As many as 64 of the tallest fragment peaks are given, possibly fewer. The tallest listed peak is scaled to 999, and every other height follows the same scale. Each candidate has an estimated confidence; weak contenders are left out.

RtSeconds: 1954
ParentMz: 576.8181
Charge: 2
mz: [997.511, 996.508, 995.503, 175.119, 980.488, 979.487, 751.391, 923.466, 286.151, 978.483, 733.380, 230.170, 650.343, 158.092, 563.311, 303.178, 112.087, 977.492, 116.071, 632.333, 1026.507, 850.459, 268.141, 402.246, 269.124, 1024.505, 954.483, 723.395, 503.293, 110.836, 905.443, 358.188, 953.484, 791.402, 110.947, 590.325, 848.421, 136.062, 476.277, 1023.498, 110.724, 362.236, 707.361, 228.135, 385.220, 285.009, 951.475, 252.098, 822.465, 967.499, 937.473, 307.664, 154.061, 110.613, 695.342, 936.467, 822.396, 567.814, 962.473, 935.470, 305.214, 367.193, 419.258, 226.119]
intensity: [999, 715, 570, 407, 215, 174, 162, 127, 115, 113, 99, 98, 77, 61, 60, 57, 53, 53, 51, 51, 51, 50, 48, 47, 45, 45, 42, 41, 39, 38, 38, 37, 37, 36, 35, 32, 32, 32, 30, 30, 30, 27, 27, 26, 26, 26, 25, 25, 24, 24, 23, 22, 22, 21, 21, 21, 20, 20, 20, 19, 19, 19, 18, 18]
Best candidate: (+304.21)-GGGSSTVQR 99%
Mods: a TMTpro tag on the N-terminus; Chemical formula: C40[13C]7H82N14[15N]2O17; Monoisotopic mass: 1151.6219 Da; Error: -0.3 ppm; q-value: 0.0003; Organism: Homo sapiens; Residues whose order the peaks leave open: none
What each peak is: 175.119 [y1], 303.178 [y2], 402.246 [y3], 503.293 [y4], 590.325 [y5], 791.402 [y8], 362.236 [b1], 419.258 [b2], 476.277 [b3], 563.311 [b4], 650.343 [b5], 751.391 [b6], 850.459 [b7], 158.092 [y1-NH3], 286.151 [y2-NH3], 385.220 [y3-NH3], 632.333 [b5-H2O], 733.380 [b6-H2O], 723.395 [a6], 822.465 [a7], 567.814 [p-H2O++], 112.087 [immonium R-NH3], 305.214 [intact tag]

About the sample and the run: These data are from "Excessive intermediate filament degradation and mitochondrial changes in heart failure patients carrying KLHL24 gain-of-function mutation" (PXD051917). The sample under study is from Homo sapiens. The digest was prepared with trypsin. The spectra come from Orbitrap Exploris 480, and fragmentation was by HCD.